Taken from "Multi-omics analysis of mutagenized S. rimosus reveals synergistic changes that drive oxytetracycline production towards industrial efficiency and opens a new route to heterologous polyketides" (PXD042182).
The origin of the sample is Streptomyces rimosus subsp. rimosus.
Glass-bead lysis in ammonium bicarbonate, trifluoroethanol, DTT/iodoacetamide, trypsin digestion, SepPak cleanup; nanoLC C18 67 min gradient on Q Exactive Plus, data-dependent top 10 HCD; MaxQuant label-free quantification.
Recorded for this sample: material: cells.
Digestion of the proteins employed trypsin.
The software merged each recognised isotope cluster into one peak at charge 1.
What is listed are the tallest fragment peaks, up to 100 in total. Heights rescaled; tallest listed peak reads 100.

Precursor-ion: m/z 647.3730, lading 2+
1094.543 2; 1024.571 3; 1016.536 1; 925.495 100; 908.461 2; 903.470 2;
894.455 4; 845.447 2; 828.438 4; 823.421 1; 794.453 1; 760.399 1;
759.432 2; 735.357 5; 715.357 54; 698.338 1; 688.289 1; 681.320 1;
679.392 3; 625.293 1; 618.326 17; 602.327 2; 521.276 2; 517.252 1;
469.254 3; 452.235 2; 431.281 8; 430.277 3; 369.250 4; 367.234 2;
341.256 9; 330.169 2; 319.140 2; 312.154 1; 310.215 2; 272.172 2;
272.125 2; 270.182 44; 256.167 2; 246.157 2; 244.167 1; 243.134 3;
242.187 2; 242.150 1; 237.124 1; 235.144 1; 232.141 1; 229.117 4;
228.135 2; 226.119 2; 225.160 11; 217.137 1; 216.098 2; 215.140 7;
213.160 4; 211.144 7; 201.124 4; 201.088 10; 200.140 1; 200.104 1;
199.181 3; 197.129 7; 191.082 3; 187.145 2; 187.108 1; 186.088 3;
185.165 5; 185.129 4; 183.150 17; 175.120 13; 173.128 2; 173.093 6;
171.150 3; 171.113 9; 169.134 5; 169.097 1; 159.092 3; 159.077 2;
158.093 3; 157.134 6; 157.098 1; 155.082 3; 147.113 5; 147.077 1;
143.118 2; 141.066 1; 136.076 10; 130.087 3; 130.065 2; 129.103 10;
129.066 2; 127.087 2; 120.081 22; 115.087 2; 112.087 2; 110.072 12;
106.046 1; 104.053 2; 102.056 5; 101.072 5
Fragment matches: {"imm(M)": 104.053, "imm(R-NH3)": 112.087, "int(GV-CO)": 129.103, "a2": 143.118, "int(GV)": 157.098, "int(VP-CO)": 169.134, "b2": 171.113, "int(PI-CO)": 183.150, "int(VP)": 197.129, "int(PI)": 211.144, "int(TN)": 216.098, "a3": 242.187, "int(GVV)": 256.167, "b3": 270.182, "int(VPI)": 310.215, "a4": 341.256, "b4": 369.250, "int(PTNR)": 469.254, "y4": 517.252, "int(PIPTNR)": 679.392, "y6-NH3": 698.338, "y6": 715.357, "y7": 828.438, "y8-NH3": 908.461, "y8": 925.495, "y9": 1024.571}
Assignment: LGVVPIPTNRPM (0.99)
PTMs: none
Theoretical neutral mass: 1292.7275 Da
Mass error: +3.1 ppm
Bond coverage: 6 of 11
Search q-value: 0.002
Protein match: Protein translocase subunit SecA (secA, A0ABY3Z7G9)
Location: 399-410